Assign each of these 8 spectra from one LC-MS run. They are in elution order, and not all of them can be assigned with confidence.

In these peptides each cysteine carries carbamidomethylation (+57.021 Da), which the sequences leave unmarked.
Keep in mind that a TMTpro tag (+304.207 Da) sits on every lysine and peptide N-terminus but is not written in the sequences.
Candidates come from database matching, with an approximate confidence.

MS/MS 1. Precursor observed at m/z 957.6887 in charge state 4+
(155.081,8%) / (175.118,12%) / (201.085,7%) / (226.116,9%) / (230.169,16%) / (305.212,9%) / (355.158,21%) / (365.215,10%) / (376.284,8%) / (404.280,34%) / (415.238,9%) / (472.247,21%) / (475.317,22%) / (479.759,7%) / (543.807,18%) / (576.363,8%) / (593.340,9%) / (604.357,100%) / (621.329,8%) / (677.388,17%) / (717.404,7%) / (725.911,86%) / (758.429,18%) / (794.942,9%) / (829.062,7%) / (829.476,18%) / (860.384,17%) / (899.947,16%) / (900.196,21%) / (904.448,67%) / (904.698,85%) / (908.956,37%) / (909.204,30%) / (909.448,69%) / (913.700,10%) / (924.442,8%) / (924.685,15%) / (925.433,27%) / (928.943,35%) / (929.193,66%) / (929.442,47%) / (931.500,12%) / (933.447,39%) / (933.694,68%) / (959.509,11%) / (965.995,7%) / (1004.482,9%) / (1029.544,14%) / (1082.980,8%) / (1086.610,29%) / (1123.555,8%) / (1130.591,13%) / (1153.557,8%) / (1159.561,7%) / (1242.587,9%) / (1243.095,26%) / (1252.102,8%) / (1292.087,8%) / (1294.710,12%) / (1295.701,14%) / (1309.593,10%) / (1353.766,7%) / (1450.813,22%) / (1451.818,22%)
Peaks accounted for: 175.12 -> y1; 1086.61 -> y6; 543.81 -> y6^2; 593.34 -> y7^2; 1353.77 -> y9; 677.39 -> y9^2; 1450.81 -> y10; 725.91 -> y10^2; 404.28 -> b1; 475.32 -> b2; 604.36 -> b3; 758.43 -> b5; 1029.54 -> b8; 1130.59 -> b9; 717.40 -> y10-17^2; 376.28 -> a1; 576.36 -> a3; 226.12 -> int PGA; 355.16 -> int AEPG; 365.22 -> int PPAV; 305.21 -> intact tag; 1451.82 -> y10 iso1
Putative IDs:
* VAEPGAEATSS[Phospho]TGEES[Phospho]GSEHPPAVPMHNKR (prob. 0.10)
* VAEPGAEATSS[Phospho]TGEESGS[Phospho]EHPPAVPMHNKR (prob. 0.10)
* VAEPGAEATSSTGEES[Phospho]GS[Phospho]EHPPAVPMHNKR (prob. 0.10)
* VAEPGAEATS[Phospho]S[Phospho]TGEESGSEHPPAVPMHNKR (prob. 0.10)
Same sequence; the site is what is uncertain.
Observed mass: 3826.726 Da

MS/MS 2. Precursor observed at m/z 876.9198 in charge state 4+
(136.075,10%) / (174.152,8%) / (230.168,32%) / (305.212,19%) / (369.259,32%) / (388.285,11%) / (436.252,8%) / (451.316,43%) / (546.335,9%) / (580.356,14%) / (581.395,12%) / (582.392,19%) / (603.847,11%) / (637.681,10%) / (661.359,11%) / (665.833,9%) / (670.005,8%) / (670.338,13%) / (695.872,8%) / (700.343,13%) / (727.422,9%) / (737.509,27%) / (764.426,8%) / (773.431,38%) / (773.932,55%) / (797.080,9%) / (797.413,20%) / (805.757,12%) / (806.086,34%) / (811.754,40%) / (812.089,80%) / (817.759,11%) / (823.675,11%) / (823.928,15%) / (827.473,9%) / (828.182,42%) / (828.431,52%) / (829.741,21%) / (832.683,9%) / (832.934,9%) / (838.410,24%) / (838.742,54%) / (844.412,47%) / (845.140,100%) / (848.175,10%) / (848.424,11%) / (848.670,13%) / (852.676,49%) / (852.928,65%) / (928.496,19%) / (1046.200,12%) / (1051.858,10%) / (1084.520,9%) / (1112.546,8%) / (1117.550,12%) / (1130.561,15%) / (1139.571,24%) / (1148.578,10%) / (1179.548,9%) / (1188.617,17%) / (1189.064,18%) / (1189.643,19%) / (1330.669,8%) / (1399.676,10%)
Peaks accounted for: 451.32 -> y1; 827.47 -> y5; 773.43 -> y11^2; 670.01 -> y15^3; 436.25 -> b1; 764.43 -> b4; 1330.67 -> b9; 665.83 -> b9^2; 1399.68 -> b10-98; 700.34 -> b10-98^2; 305.21 -> intact tag; 670.34 -> y15^3 iso1; 773.93 -> y11^2 iso1
Putative IDs:
* MITNSLNHDS[Phospho]PPST[Phospho]PPRRPDTSTSK (prob. 0.60)
* MITNSLNHDS[Phospho]PPS[Phospho]TPPRRPDTSTSK (prob. 0.25)
Same sequence; the site is what is uncertain.
Observed mass: 3503.650 Da

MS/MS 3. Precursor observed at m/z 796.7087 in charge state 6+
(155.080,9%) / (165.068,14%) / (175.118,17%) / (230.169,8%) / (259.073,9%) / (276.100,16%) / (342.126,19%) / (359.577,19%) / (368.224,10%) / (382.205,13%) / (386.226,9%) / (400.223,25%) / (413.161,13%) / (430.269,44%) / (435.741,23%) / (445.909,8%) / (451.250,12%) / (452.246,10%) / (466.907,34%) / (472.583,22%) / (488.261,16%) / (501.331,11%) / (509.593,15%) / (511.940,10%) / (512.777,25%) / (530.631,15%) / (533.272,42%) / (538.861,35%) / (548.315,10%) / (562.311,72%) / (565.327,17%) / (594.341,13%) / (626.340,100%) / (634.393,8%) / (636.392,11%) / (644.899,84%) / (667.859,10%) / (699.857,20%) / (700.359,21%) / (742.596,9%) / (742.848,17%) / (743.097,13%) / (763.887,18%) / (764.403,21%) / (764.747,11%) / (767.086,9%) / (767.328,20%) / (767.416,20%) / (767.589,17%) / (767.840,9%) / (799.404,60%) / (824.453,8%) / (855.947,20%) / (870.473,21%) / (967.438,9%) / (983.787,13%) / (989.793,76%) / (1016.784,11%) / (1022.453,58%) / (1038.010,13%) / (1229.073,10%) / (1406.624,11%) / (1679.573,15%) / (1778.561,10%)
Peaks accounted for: 175.12 -> y1; 538.86 -> y6^2; 359.58 -> y6^3; 644.90 -> y8^2; 430.27 -> y8^3; 530.63 -> y11^3; 1022.45 -> y24^3; 452.25 -> b1; 565.33 -> b2; 400.22 -> b4^2; 870.47 -> b5; 435.74 -> b5^2; 512.78 -> b7^2; 562.31 -> b8^2; 626.34 -> b9^2; 699.86 -> b10^2; 763.89 -> b11^2; 799.40 -> b12^2; 855.95 -> b13^2; 636.39 -> y8-17^2; 1038.01 -> y16-98^2; 501.33 -> b2-64; 634.39 -> a3; 155.08 -> int PG; 276.10 -> int QM[Oxidation]; 342.13 -> int PED; 382.21 -> int PGVQ; 413.16 -> int PEDA; 700.36 -> b10^2 iso1
Putative IDs:
* M[Oxidation]LPHAPGVQM[Oxidation]QAIPEDAVHEDS[Phospho]GDEDGEDPDKRISIR (prob. 0.90)
Explained intensity: 60%; Bonds covered: 15 of 36; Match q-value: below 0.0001; Observed mass: 4774.209 Da

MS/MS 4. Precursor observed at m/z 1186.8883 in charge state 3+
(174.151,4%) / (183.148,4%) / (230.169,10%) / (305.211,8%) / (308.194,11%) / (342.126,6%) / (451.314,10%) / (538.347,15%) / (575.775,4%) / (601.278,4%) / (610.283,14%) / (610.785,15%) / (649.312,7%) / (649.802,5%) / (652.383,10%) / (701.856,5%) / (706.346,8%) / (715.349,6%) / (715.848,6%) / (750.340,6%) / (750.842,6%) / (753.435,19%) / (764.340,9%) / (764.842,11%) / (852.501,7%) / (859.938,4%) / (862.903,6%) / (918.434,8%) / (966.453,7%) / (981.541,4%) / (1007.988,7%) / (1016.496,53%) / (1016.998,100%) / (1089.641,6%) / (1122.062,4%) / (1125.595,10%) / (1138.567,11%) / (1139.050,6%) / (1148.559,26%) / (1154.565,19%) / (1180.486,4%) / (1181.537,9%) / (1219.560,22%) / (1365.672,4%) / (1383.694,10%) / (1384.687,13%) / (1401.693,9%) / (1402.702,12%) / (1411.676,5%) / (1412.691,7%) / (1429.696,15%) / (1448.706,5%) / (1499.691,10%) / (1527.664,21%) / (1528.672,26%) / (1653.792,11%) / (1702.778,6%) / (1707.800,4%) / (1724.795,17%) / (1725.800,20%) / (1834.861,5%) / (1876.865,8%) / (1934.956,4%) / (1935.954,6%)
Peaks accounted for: 451.31 -> y1; 538.35 -> y2; 652.38 -> y3; 753.44 -> y4; 852.50 -> y5; 981.54 -> y6; 1125.60 -> y8; 1383.69 -> y10; 1724.80 -> y13; 862.90 -> y13^2; 1934.96 -> y15; 1016.50 -> y16^2; 966.45 -> b5; 575.78 -> b7^2; 1527.66 -> b10; 764.34 -> b10^2; 1834.86 -> b13; 1365.67 -> y10-18; 1007.99 -> y16-17^2; 1219.56 -> b8-98; 610.28 -> b8-98^2; 1429.70 -> b10-98; 715.35 -> b10-98^2; 308.19 -> int PLP; 342.13 -> int PED; 649.31 -> int PPLPED; 305.21 -> intact tag; 610.79 -> b8-98^2 iso1; 715.85 -> b10-98^2 iso1; 764.84 -> b10^2 iso1; 1017.00 -> y16^2 iso1; 1384.69 -> y10 iso1; 1528.67 -> b10 iso1; 1725.80 -> y13 iso1; 1935.95 -> y15 iso1
Putative IDs:
* ERECSPSS[Phospho]PLPPLPEDEEGSEVTNSK (prob. 0.95)
Explained intensity: 69%; Bonds covered: 13 of 25; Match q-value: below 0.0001; Observed mass: 3557.643 Da

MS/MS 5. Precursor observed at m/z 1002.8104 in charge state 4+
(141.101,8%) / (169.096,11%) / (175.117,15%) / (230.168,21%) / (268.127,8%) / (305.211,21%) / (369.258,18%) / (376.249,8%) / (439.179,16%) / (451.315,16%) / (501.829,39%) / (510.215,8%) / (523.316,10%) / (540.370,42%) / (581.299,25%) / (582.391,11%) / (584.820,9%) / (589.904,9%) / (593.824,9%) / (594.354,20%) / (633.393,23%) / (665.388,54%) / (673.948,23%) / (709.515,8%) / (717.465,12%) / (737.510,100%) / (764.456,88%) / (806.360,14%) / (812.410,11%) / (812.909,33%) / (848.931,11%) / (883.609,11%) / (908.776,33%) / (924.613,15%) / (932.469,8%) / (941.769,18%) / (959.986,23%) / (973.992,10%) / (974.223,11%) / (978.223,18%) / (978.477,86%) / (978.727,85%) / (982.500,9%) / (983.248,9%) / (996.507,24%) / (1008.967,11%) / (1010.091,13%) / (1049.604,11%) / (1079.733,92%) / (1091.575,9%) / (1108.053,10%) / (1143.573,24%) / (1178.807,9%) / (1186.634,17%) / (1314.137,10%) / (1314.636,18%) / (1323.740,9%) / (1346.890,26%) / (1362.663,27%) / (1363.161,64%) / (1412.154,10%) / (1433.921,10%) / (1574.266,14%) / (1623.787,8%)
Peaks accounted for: 451.32 -> y1; 883.61 -> y2; 1079.73 -> y4; 540.37 -> y4^2; 1178.81 -> y5; 589.90 -> y5^2; 1346.89 -> y7; 673.95 -> y7^2; 1433.92 -> y8; 717.47 -> y8^2; 1010.09 -> y13^2; 737.51 -> b1; 369.26 -> b1^2; 501.83 -> b4^2; 1186.63 -> b25^3; 633.39 -> b7-98^2; 709.52 -> a1; 305.21 -> intact tag
Putative IDs:
* KPPAPPS[Phospho]PVQSQSPSTNWSPAVPVKK (prob. 0.85)
Explained intensity: 34%; Bonds covered: 9 of 25; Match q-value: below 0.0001; Observed mass: 4007.212 Da

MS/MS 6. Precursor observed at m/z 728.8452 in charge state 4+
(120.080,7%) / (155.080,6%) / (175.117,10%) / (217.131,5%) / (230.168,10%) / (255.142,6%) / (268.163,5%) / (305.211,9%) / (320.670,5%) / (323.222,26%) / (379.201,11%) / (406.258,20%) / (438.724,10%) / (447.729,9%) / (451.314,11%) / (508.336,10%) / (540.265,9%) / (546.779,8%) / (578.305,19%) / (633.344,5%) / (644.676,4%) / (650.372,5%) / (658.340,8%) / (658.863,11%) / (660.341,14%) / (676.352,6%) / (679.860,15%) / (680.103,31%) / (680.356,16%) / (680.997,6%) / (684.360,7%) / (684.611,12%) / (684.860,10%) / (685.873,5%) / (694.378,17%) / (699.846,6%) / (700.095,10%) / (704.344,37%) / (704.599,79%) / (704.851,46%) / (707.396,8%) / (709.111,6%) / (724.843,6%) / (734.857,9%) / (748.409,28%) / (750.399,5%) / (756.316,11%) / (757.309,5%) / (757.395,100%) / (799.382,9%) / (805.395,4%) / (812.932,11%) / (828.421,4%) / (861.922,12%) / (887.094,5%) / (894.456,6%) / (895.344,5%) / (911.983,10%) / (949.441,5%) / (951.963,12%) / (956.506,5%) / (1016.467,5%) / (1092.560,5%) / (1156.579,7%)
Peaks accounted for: 175.12 -> y1; 660.34 -> y6; 757.40 -> y7; 379.20 -> y7^2; 894.46 -> y8; 447.73 -> y8^2; 1092.56 -> y10; 546.78 -> y10^2; 406.26 -> b1; 650.37 -> b3; 707.40 -> b4; 255.14 -> y2-17; 438.72 -> y8-18^2; 658.86 -> b10-98^2; 694.38 -> b11-98^2; 734.86 -> b11-17^2; 861.92 -> b14-98^2; 704.34 -> p-98^4; 268.16 -> int GPL; 120.08 -> imm(F); 305.21 -> intact tag; 704.60 -> p-98^4 iso1; 704.85 -> p-98^4 iso2
Putative IDs:
* TPFGPLSSRS[Phospho]APAS[Phospho]PTHPGLMSPR (prob. 0.35)
* TPFGPLS[Phospho]SRSAPAS[Phospho]PTHPGLMSPR (prob. 0.25)
* TPFGPLSS[Phospho]RSAPAS[Phospho]PTHPGLMSPR (prob. 0.25)
Same sequence; the site is what is uncertain.
Observed mass: 2911.352 Da

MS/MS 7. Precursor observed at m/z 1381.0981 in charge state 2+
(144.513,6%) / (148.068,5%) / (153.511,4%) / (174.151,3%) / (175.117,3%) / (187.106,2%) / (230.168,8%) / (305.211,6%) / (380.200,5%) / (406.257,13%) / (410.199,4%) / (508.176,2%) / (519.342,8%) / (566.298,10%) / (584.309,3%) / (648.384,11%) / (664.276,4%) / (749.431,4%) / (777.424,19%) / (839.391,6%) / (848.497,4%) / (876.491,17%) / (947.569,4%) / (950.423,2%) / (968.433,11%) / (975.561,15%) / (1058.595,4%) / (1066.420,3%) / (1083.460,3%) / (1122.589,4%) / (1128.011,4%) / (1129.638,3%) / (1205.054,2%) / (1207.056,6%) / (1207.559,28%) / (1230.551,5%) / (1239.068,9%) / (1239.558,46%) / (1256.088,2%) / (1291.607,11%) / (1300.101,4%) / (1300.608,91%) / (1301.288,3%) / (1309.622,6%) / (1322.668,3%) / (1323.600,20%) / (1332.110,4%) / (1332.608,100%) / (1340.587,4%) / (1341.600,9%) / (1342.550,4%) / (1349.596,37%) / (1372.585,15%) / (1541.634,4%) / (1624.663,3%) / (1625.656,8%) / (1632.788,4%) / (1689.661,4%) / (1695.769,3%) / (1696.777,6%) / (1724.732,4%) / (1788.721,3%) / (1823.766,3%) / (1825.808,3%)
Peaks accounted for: 187.11 -> y2; 508.18 -> y5; 664.28 -> y6; 1066.42 -> y10; 406.26 -> b1; 519.34 -> b2; 648.38 -> b3; 777.42 -> b4; 876.49 -> b5; 975.56 -> b6; 1122.59 -> b7; 1322.67 -> b9; 1695.77 -> b12; 410.20 -> y5-98; 566.30 -> y6-98; 839.39 -> y9-98; 968.43 -> y10-98; 1083.46 -> y11-98; 1541.63 -> y15-98; 1058.60 -> b7-64; 1129.64 -> b8-64; 1239.07 -> b20-98^2; 749.43 -> a4; 848.50 -> a5; 947.57 -> a6; 1332.11 -> p-98^2; 1372.59 -> p-17^2; 305.21 -> intact tag; 1696.78 -> b12 iso1
Putative IDs:
* TLEEVVM[Oxidation]AEEEDEGTDRPGS[Phospho]PA (prob. 0.99)
Explained intensity: 31%; Bonds covered: 12 of 21; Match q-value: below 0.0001; Observed mass: 2760.182 Da

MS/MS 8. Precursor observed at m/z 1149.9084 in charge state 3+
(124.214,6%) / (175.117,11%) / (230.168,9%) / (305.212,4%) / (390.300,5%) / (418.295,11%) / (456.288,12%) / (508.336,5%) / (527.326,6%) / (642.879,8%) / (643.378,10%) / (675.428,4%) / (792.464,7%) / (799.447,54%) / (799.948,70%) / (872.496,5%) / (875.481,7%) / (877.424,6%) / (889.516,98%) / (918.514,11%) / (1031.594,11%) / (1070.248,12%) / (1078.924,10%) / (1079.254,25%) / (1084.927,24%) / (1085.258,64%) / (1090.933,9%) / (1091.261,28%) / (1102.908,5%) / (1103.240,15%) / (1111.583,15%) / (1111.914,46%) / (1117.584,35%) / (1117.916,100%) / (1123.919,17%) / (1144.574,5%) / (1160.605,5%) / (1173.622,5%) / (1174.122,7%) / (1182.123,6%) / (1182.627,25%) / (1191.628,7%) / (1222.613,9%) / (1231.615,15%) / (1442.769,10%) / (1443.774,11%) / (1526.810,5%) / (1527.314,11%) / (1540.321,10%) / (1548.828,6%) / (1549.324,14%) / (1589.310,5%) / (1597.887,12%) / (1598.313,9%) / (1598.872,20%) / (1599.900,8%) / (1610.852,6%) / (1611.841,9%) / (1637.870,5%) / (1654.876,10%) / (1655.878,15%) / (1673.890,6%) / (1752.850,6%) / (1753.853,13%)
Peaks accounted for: 175.12 -> y1; 456.29 -> y4; 527.33 -> y5; 792.46 -> y8; 889.52 -> y9; 1752.85 -> y17; 418.30 -> b1; 675.43 -> b4; 918.51 -> b6; 1031.59 -> b7; 642.88 -> b9^2; 872.50 -> y9-17; 1173.62 -> y12-98; 1654.88 -> y17-98; 1597.89 -> b12-98; 799.45 -> b12-98^2; 390.30 -> a1; 305.21 -> intact tag; 643.38 -> b9^2 iso1; 799.95 -> b12-98^2 iso1; 1655.88 -> y17-98 iso1; 1753.85 -> y17 iso1
Putative IDs:
* LSGINEIPRPFS[Phospho]PPVTSNTS[Phospho]PPPAAPLAR (prob. 0.55)
* LSGINEIPRPFS[Phospho]PPVTS[Phospho]NTSPPPAAPLAR (prob. 0.25)
* LSGINEIPRPFS[Phospho]PPVT[Phospho]SNTSPPPAAPLAR (prob. 0.05)
Same sequence; the site is what is uncertain.
Observed mass: 3446.703 Da

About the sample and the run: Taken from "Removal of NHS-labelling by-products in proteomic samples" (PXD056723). Species listed for the study: Homo sapiens and Bos taurus. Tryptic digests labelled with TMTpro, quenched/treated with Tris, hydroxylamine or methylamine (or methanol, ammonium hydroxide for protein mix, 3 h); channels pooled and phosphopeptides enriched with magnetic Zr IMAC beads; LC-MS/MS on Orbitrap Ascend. Digestion enzyme: trypsin. Mass spectrometer: Orbitrap Ascend. Fragmentation method: HCD.